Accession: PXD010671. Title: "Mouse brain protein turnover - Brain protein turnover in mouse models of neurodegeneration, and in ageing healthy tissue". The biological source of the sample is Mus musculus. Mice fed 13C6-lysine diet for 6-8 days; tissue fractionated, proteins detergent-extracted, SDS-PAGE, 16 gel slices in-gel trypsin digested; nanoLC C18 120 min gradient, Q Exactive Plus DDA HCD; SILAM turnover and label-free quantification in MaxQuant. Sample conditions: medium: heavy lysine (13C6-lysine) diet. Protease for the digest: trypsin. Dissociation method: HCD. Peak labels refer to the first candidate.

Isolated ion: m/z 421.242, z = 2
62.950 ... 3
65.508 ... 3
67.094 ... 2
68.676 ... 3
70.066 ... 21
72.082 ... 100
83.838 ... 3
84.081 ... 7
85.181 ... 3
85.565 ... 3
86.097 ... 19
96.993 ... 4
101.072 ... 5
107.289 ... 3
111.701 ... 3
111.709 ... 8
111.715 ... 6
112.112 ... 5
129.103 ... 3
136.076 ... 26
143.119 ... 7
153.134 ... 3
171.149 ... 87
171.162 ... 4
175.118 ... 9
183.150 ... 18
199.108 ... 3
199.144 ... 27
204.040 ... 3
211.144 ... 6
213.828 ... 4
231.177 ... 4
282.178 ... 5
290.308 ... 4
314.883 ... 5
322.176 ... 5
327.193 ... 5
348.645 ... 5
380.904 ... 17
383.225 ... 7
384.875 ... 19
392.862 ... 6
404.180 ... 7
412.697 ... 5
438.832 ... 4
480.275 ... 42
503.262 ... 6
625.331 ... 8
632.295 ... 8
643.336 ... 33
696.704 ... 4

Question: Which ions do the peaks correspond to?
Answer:
m/z 72.082: imm(V)
m/z 171.149: a2+
m/z 480.275: y4+
m/z 643.336: y5+
m/z 199.144: b2+
m/z 136.076: imm(Y)
m/z 70.066: imm(P)
m/z 625.331: y5-H2O+
m/z 383.225: y3+
m/z 282.178: y2+
m/z 322.176: y5++
m/z 153.134: y1+
m/z 199.108: int. PT

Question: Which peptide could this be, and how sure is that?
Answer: {"VVYPTEK(+6.02)": "98%"}